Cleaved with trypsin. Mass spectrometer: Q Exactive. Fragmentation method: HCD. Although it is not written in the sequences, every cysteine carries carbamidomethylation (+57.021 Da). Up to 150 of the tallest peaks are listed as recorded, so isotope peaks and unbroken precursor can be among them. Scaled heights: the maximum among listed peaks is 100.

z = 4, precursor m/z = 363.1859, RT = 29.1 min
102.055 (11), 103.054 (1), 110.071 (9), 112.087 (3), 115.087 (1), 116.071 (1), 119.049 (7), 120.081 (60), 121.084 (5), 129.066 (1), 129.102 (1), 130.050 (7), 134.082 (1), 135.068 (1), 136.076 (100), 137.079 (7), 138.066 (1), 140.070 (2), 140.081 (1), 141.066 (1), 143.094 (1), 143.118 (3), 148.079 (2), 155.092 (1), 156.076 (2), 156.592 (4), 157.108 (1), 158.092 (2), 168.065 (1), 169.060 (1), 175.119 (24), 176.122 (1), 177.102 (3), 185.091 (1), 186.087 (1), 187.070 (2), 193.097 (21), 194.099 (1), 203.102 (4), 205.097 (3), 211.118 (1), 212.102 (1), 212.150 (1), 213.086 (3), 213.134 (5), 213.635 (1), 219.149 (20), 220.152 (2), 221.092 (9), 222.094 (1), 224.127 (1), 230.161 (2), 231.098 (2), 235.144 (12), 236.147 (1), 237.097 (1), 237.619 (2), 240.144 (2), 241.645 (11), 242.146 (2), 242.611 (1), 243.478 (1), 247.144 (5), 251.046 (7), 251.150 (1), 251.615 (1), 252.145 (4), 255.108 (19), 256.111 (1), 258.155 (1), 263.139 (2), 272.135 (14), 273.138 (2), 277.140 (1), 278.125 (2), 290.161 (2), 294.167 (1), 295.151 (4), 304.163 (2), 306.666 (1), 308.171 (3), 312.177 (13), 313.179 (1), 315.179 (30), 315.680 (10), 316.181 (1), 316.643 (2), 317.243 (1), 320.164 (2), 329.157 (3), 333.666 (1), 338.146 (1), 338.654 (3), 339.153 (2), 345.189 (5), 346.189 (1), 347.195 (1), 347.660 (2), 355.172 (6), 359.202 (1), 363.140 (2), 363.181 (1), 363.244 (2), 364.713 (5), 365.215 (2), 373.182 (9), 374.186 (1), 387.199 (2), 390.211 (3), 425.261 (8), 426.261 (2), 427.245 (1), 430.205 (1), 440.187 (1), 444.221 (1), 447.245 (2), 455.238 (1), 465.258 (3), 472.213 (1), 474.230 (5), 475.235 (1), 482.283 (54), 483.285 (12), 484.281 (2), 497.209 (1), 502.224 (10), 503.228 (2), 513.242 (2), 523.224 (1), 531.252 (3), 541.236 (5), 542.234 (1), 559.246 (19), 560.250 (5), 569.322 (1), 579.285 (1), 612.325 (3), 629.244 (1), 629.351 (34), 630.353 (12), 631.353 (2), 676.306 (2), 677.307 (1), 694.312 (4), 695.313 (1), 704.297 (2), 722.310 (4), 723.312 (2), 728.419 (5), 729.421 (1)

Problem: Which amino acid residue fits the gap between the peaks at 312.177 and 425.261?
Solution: Observed difference: 113.084. Matching residue: leucine or isoleucine (L/I). Residue mass: 113.084.

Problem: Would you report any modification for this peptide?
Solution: No, none.

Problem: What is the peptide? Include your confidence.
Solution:
1. DRTEGYVFGLHR (confidence 0.99)

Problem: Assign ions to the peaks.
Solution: imm E 102.055 | imm H 110.071 | imm R-NH3 112.087 | imm F 120.081 | imm F isotope 121.084 | imm Y 136.076 | imm Y isotope 137.079 | y2-NH3^2+ 148.079 | y2^2+ 156.592 | y1-H2O 157.108 | y1-NH3 158.092 | int(EG-H2O) 169.060 | y1 175.119 | y1 isotope 176.122 | int(FG-CO) 177.102 | int(EG) 187.070 | int(GY-CO) 193.097 | int(GY-CO) isotope 194.099 | int(TE-CO) 203.102 | int(FG) 205.097 | int(TE-H2O) 213.086 | y3^2+ 213.134 | y3^2+ isotope 213.635 | int(VF-CO) 219.149 | int(VF-CO) isotope 220.152 | int(GY) 221.092 | int(GY) isotope 222.094 | int(RT-CO) 230.161 | int(TE) 231.098 | int(YV-CO) 235.144 | int(YV-CO) isotope 236.147 | int(RT-H2O) 240.144 | y4^2+ 241.645 | y4^2+ isotope 242.146 | b4-H2O^2+ 242.611 | y6^3+ 243.478 | int(VF) 247.144 | int(LH) 251.150 | b4^2+ 251.615 | b2-NH3 255.108 | b2-NH3 isotope 256.111 | int(RT) 258.155 | int(YV) 263.139 | b2 272.135 | b2 isotope 273.138 | y2-H2O 294.167 | y2-NH3 295.151 | int(VFG) 304.163 | y5-NH3^2+ 306.666 | int(GLH) 308.171 | y2 312.177 | y2 isotope 313.179 | y5^2+ 315.179 | y5^2+ isotope 315.680 | y5^2+ 2nd isotope 316.181 | a3 345.189 | a3 isotope 346.189 | b3-H2O 355.172 | b3 373.182 | b3 isotope 374.186 | int(RTE) 387.199 | y3 425.261 | y3 isotope 426.261 | int(RTEG) 444.221 | int(FGLH) 455.238 | y4-NH3 465.258 | a4 474.230 | a4 isotope 475.235 | y4 482.283 | y4 isotope 483.285 | b4 502.224 | b4 isotope 503.228 | b9^2+ 513.242 | a5 531.252 | b5-H2O 541.236 | b5-H2O isotope 542.234 | b5 559.246 | b5 isotope 560.250 | y5-NH3 612.325 | y5 629.351 | y5 isotope 630.353 | y5 2nd isotope 631.353 | a6 694.312 | a6 isotope 695.313 | b6-H2O 704.297 | b6 722.310 | b6 isotope 723.312 | y6 728.419 | y6 isotope 729.421

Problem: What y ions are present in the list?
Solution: y1, y2, y3, y4, y5 and y6.

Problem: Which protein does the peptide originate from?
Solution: Fetuin B (fetub, A0A1S3KK24), residues 48 to 59.

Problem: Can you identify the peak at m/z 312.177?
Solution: The peak at m/z 312.177 comes from y2, that is, the last 2 residues (HR), charge 1+.